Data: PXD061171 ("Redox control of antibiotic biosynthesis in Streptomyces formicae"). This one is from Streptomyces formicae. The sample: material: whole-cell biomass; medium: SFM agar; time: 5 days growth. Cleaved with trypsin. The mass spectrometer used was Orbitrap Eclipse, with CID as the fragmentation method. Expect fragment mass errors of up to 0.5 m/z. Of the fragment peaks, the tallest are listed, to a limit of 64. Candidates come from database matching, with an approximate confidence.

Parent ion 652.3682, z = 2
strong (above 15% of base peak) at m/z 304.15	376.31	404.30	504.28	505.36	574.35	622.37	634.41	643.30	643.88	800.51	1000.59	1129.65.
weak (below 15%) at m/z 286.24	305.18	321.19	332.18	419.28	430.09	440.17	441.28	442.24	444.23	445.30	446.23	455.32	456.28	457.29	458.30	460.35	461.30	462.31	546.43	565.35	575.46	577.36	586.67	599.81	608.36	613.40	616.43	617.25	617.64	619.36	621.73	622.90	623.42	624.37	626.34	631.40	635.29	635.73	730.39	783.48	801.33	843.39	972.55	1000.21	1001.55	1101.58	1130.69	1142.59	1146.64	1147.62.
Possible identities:
- (+304.21)-RIPEAEER: fairly high, 95%
Calculated mass: 1302.7217 Da
Bonds covered: 5 of 7
Species: Streptomyces formicae
Order not shown by the fragments: P3-E4, A5-E6
What each peak is: [(304.15, "y2 +ER"), (504.28, "y4 +AE"), (730.39, "y6 +PE"), (843.39, "y7 +I"), (461.30, "b1 +(+304.21)-R"), (574.35, "b2 +I"), (800.51, "b4 +PE"), (1000.59, "b6 +AE"), (1129.65, "b7 +E"), (286.24, "y2-H2O"), (783.48, "b4-NH3"), (546.43, "a2"), (972.55, "a6"), (643.30, "precursor-H2O(2+)"), (462.31, "b1 M+1"), (575.46, "b2 M+1"), (801.33, "b4 M+1"), (1001.55, "b6 M+1"), (1130.69, "b7 M+1")]